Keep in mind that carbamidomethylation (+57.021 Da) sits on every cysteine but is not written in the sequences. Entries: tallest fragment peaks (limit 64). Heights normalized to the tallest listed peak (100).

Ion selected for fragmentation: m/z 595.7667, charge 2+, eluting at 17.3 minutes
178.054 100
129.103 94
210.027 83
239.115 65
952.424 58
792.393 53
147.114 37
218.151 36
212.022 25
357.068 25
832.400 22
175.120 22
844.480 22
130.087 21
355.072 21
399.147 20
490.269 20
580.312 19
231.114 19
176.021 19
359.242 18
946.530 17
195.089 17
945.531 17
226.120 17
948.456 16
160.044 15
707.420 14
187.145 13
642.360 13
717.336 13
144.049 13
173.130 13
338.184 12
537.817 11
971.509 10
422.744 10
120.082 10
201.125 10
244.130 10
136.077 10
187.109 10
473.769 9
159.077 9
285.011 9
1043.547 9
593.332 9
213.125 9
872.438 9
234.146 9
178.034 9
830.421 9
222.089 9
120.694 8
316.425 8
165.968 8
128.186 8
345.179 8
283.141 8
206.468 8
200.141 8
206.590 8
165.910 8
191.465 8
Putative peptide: THCPDLEYR
Confidence in the match: 98%
Other candidates: -
Monoisotopic mass: 1189.5186 Da
Bond coverage: 5 of 8
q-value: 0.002
Protein match: Glutamate synthase (NADPH) large chain (KsCSTR_24380, Q1Q3W5)
Residues: 168-176
Taxon: Kuenenia stuttgartiensis
Neutral mass: 1189.519 Da
Stretches of unproven order: T1-H2, P4-D5, L6-E7
Peak annotations: 175.12 (y1), 338.18 (y2), 580.31 (y4), 792.39 (y6), 952.42 (y7), 239.12 (b2), 399.15 (b3), 136.08 (Imm-Y)

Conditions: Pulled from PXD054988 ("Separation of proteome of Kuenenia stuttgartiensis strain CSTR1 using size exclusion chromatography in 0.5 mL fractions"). The sample derives from Candidatus Kuenenia stuttgartensis. Recorded for this sample: run type: fraction series; strain: CSTR1; material: cell extract; extract: size exclusion fraction F3 (0.5 mL); fraction: F3. Protein cleavage by trypsin. Instrument: Orbitrap Fusion, HCD.